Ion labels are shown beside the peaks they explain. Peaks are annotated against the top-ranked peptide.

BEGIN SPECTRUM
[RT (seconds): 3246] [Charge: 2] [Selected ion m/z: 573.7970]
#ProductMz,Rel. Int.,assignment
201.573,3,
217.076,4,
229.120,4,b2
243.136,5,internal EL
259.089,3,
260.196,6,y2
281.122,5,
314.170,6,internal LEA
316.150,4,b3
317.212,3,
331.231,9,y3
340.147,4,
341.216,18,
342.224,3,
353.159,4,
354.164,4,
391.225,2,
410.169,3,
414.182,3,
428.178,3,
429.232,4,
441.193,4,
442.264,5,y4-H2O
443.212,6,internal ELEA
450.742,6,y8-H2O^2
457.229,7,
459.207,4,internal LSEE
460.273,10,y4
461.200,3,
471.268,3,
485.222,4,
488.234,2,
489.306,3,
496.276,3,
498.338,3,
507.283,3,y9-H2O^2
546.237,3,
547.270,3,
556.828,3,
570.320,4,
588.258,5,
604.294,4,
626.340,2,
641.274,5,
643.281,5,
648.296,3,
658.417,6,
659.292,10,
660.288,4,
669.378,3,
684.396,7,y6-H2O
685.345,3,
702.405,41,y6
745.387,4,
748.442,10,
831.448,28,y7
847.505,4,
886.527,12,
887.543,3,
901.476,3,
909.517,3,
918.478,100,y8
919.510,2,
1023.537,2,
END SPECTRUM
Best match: DLSEELEALK, 0.99
Modified residues: none
Theoretical neutral mass: 1145.5816 Da
Error: -1.9 ppm
Explained intensity: 55%
Bonds covered: 6 of 9
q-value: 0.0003
Species: Homo sapiens
Measured neutral mass: 1145.579 Da
Order taken from the database: D1-L2, E5-L6, L9-K10

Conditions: Species: Homo sapiens. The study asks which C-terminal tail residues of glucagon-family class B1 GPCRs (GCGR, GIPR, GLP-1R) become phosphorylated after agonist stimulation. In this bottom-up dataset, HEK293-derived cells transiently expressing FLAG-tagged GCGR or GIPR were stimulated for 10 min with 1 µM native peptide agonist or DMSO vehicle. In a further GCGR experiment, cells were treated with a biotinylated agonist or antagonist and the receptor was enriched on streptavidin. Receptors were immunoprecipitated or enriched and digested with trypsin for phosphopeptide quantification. FreeStyle 293-F lysates; anti-FLAG (or streptavidin) enrichment on AssayMap Bravo; reduction, alkylation, trypsin/Lys-C digest; nanoElute C18 80 min gradient on timsTOF Pro, DDA-PASEF and DIA-PASEF; Mascot search and Skyline quantification. Sample details: strain: FreeStyle 293-F; material: cells; treatment: vehicle (DMSO); time: 10 min. Digestion enzyme: trypsin.